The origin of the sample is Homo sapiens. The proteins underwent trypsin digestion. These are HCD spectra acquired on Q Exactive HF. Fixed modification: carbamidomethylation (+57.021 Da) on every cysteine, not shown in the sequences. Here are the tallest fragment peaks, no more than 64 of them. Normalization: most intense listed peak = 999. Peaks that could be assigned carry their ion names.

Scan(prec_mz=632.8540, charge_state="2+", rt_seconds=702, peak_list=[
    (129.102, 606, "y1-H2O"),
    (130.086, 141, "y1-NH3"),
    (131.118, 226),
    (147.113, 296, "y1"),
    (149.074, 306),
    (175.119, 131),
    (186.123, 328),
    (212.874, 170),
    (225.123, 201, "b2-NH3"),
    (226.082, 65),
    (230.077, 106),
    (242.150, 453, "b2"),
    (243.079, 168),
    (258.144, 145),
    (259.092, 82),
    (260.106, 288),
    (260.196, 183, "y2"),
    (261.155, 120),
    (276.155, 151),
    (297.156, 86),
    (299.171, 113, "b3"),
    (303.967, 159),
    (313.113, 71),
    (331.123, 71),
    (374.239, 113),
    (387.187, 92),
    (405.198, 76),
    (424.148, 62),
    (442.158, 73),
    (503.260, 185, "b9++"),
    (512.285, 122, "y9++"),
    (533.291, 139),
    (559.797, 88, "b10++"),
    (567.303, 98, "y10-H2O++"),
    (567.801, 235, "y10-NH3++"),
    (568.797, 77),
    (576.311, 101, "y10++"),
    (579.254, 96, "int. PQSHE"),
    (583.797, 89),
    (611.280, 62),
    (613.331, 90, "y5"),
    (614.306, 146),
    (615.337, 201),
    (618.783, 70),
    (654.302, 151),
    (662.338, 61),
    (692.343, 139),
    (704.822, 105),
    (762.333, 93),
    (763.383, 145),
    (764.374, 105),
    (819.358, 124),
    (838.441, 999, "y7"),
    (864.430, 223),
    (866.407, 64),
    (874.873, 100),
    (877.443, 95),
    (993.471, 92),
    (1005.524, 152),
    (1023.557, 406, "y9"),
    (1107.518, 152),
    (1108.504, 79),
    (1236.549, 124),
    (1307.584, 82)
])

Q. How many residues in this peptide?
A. 11 residues in total.

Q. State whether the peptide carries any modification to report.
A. The answer is no.

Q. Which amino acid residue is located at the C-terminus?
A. K (lysine).

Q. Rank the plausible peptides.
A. LQGKPQSHELK, 0.99

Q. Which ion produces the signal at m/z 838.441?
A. For m/z 838.441, the assignment is y7: the last 7 residues (PQSHELK), charge 1+.

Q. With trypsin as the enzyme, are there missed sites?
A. No missed cleavages.

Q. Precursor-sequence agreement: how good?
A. Calculation gives m/z 632.8540, hence an error of -0.1 ppm.

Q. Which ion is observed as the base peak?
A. m/z 838.441 is assigned as y7, that is, the last 7 residues (PQSHELK), charge 1+.